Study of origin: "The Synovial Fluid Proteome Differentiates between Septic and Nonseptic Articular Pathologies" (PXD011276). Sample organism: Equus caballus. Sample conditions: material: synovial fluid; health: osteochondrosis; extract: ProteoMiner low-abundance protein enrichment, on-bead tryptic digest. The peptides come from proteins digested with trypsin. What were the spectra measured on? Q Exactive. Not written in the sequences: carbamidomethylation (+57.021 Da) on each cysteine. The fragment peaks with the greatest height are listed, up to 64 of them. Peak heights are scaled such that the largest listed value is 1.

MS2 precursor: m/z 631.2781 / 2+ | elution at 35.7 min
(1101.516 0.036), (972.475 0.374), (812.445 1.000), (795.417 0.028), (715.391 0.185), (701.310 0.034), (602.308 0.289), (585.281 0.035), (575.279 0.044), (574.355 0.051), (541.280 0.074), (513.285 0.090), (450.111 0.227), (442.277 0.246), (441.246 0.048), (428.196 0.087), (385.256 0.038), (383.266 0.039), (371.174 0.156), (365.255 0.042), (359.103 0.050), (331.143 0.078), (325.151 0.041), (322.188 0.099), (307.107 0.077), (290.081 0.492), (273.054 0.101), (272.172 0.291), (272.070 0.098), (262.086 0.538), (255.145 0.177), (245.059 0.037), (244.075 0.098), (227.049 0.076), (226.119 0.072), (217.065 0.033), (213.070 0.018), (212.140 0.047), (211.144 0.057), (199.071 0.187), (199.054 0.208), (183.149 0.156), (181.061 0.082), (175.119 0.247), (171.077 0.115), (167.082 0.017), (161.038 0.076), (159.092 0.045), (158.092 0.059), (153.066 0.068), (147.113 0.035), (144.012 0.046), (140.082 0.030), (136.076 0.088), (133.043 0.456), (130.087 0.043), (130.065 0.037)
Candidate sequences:
1. CECPLCGLPR, 99%
Share of listed intensity explained: 71%; Bonds covered: 9 of 9; Observed mass: 1260.542 Da
Assignments: 133.043: a(1), 158.092: y(1)-NH3, 175.119: y(1), 183.149: internal PL-CO, 211.144: internal PL, 255.145: y(2)-NH3, 262.086: a(2), 272.070: b(2)-H2O, 272.172: y(2), 290.081: b(2), 331.143: internal LCG, 371.174: internal CPL, 385.256: y(3), 428.196: internal PLCG, 442.277: y(4), 450.111: b(3), 541.280: internal PLCGL, 585.281: y(5)-NH3, 602.308: y(5), 715.391: y(6), 795.417: y(7)-NH3, 812.445: y(7), 972.475: y(8), 1101.516: y(9)